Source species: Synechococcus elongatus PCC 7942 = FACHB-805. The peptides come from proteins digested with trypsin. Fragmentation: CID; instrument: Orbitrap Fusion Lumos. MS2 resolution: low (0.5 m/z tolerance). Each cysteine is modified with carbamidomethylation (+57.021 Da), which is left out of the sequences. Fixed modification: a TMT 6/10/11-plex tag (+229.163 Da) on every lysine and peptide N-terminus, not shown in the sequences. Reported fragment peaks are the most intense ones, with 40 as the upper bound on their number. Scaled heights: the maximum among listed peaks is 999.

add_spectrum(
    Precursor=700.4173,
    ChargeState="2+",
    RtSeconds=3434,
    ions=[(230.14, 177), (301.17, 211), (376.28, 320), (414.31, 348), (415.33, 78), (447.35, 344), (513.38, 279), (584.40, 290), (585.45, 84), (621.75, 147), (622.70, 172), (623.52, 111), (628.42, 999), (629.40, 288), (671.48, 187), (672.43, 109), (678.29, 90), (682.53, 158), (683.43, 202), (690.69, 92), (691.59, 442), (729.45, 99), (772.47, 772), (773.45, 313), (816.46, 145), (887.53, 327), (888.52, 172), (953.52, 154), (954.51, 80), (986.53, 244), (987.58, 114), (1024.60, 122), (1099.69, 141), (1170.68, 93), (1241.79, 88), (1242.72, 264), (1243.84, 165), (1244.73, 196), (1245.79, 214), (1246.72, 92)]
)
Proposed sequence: ALVDTSHAK [near certain, 99%]
Monoisotopic mass: 1398.8237 Da
Error: -2.6 ppm
Cleavages seen: 8 of 8
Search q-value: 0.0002
Neutral mass: 1398.820 Da
Order not fixed by the main ion series: none
Ion assignments:
b1: 301.17
y1: 376.28
b2: 414.31
b2 iso1: 415.33
y2: 447.35
b3: 513.38
y3: 584.40
y3 iso1: 585.45
b4: 628.42
b4 iso1: 629.40
y4: 671.48
p-H2O^2+: 691.59
b5: 729.45
y5: 772.47
y5 iso1: 773.45
b6: 816.46
y6: 887.53
y6 iso1: 888.52
b7: 953.52
b7 iso1: 954.51
y7: 986.53
y7 iso1: 987.58
b8: 1024.60
y8: 1099.69